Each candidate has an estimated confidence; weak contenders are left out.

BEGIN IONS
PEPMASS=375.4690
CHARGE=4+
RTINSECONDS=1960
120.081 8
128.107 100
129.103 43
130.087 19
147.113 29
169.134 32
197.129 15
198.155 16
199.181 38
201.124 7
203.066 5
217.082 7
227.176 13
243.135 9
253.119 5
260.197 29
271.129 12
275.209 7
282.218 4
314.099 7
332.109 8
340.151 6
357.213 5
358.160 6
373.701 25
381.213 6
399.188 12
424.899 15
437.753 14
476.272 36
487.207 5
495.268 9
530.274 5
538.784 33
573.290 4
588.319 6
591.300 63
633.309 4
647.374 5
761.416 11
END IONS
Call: LIPVSDINDKEKK
Estimated confidence: high, 99%
Mods: none
Molecular formula: C66H115N17O22
Precursor mass error: +4.4 ppm
Matched intensity: 39%
From protein: Amidophosphoribosyltransferase (PPAT, Q06203)
Species: Homo sapiens
Order not shown by the fragments: D9-E11
Annotated peaks:
147.113: y1
275.209: y2
647.374: y5
761.416: y6
381.213: y6^2
437.753: y7^2
495.268: y8^2
538.784: y9^2
588.319: y10^2
424.899: y11^3
227.176: b2
129.103: y1-H2O
130.087: y1-NH3
530.274: y9-NH3^2
199.181: a2
399.188: int PVSD

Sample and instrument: Species of origin: Homo sapiens. Sample details: strain: SH-SY5Y; material: cells; genotype: tetracycline-inducible TrkA expression, induced; treatment: NGF, unstimulated control (SILAC mix); method: Q Exactive, triple SILAC labelling; extract: TrkA interactome pull-down; silac time points: 0, 5, 10 min. The proteins had been digested by trypsin. Precursor fragmentation: HCD.